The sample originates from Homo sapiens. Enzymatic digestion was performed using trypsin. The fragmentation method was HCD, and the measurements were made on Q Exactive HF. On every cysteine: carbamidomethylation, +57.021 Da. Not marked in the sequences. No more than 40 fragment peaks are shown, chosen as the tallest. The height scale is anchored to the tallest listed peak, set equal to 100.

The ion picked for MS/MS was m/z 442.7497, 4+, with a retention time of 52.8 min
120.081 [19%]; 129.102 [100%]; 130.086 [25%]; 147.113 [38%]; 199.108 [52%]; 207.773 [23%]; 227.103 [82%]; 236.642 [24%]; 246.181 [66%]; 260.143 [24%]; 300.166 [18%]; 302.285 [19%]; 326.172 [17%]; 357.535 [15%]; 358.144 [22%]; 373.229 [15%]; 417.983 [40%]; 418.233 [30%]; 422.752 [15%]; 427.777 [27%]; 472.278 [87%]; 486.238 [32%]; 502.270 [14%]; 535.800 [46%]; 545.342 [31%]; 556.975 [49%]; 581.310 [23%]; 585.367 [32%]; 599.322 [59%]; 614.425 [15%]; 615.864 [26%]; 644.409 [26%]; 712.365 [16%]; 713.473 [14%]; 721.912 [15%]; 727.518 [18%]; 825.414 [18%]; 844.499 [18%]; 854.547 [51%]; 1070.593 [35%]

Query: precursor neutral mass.
First m/z − 1.00728, then × 4: 1766.970 Da.

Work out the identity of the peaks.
{"y1": 147.113, "y2": 246.181, "y4": 472.278, "y4^2": 236.642, "y5": 585.367, "y7": 844.499, "y7^2": 422.752, "y9": 1070.593, "y9^2": 535.800, "y9^3": 357.535, "y12^2": 721.912, "y14^3": 556.975, "y14^4": 417.983, "b3": 326.172, "y1-18": 129.102, "y1-17": 130.086, "int(PEM)": 358.144, "int(MKL)": 373.229, "int(PEMK)": 486.238, "int(EMKL)": 502.270, "int(PEMKL)": 599.322, "y14^4 iso1": 418.233}

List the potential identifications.
* VPEMKLPEMKLPEVK (99%)